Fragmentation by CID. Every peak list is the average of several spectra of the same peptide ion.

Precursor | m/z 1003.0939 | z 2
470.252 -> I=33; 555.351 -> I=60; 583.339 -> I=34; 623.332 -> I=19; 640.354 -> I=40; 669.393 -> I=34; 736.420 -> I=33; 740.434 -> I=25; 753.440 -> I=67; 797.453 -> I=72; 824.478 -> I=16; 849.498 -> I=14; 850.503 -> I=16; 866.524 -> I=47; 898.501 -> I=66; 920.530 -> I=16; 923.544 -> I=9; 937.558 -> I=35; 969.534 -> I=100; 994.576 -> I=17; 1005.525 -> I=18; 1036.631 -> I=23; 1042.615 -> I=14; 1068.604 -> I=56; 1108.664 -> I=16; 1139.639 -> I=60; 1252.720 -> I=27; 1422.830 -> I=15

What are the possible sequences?
EIINLGLLAVATGANPVALR
Chance of being right: 0.98

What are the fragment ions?
470.25 b(4) | 555.35 y(5) | 583.34 b(5) | 623.33 b(6)-NH3 | 640.35 b(6) | 669.39 y(6) | 736.42 b(7)-NH3 | 740.43 y(7) | 753.44 b(7) | 797.45 y(8) | 849.50 b(8)-NH3 | 866.52 b(8) | 898.50 y(9) | 920.53 b(9)-NH3 | 937.56 b(9) | 969.53 y(10) | 994.58 prec-NH3(2+) | 1036.63 b(10) | 1068.60 y(11) | 1139.64 y(12) | 1252.72 y(13) | 1422.83 y(15)

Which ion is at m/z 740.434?
At m/z 740.434: y(7), corresponding to the last 7 residues (ANPVALR), charge 1+.

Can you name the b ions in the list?
b4, b5, b6, b7, b8, b9 and b10.

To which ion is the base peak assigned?
The peak at m/z 969.534 is assigned to y(10), which represents the last 10 residues (ATGANPVALR), charge 1+.